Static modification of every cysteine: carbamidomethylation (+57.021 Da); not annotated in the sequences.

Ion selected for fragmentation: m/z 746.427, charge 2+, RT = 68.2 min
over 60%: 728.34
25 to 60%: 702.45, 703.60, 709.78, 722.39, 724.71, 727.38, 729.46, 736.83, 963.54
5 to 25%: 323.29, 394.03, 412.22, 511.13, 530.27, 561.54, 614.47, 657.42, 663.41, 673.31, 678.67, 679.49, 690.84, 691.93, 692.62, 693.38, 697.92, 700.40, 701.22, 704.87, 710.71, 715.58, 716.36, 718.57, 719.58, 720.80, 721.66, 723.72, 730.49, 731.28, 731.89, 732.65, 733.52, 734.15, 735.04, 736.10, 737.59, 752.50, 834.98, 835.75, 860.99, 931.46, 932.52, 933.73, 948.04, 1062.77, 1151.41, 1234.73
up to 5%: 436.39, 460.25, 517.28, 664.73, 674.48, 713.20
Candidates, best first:
1. EQTAVQISQALGLK(+6) (confident, 99%)
Mods: a heavy SILAC label on K14
Molecular formula: C58[13C]6H112N18O22
Calculated mass: 1490.8400 Da
Explained intensity: 20%
Backbone bonds with an ion: 7 of 13
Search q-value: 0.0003
From protein: R86 (Serpinb9b, Q9DAV6)
Taxon: Mus musculus
Neutral mass: 1490.839 Da
Explained peaks:
323.29	y3
412.22	b4-H2O
436.39	y4
511.13	b5-H2O
657.42	b6
722.39	y7
752.50	b7-H2O
835.75	y8
963.54	y9
1062.77	y10
1234.73	y12

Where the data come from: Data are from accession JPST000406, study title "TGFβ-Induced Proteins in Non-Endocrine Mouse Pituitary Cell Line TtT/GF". Sampled organism(s): Mus musculus. Sample conditions: strain: TtT/GF; material: cultured cells; silac mix: vehicle (light) and SB431542 TGFβ receptor I inhibitor (heavy); fraction: fraction 10. Proteins were cut into peptides with trypsin. The peptides were measured on LTQ Orbitrap. MS2 resolution: low (0.5 m/z tolerance).